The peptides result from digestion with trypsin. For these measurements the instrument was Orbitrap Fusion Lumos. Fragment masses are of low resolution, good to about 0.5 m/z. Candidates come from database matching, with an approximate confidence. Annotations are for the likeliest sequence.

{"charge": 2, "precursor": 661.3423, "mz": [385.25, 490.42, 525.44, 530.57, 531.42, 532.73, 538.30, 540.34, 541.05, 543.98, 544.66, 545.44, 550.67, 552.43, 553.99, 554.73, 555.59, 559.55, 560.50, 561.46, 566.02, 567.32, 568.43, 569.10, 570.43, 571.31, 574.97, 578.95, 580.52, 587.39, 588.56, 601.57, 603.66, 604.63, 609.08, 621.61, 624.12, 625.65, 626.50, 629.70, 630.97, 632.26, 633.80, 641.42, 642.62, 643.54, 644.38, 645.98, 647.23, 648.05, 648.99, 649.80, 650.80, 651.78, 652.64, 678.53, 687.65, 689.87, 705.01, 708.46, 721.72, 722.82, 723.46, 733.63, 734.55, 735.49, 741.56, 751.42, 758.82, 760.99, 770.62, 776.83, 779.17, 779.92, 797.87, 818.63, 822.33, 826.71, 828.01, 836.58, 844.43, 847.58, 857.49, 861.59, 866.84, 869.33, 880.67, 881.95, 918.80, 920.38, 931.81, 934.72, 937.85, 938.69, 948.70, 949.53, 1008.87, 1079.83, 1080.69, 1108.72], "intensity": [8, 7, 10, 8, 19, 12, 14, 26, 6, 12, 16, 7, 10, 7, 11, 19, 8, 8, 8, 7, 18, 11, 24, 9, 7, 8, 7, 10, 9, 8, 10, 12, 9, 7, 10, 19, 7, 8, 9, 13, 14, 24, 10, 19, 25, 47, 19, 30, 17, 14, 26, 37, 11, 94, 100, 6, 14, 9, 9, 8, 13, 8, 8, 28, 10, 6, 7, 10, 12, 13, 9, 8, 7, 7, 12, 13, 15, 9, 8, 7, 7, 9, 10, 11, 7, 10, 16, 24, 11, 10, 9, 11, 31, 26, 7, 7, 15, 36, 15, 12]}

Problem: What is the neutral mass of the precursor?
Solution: Taking the proton mass 1.00728 off the m/z and then multiplying by 2 gives 1320.670 Da.

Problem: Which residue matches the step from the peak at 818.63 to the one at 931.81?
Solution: The gap equals 113.18 and corresponds to leucine or isoleucine (L/I), which has a residue mass of 113.08.

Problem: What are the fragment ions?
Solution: y6 at 733.63, y7 at 880.67, y8 at 937.85, y9 at 1008.87, y10 at 1079.83, b4 at 385.25, b8 at 818.63, b9 at 931.81, precursor-H2O++ at 652.64, y6 isotope at 734.55, y10 isotope at 1080.69

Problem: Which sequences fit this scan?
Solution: LEAAGFTQLSER (99%)

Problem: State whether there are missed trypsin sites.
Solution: Count: 0.

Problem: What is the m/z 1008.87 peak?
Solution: You are looking at y9 at m/z 1008.87, which corresponds to the last 9 residues (AGFTQLSER), charge 1+.

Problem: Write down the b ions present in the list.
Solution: b4, b8 and b9.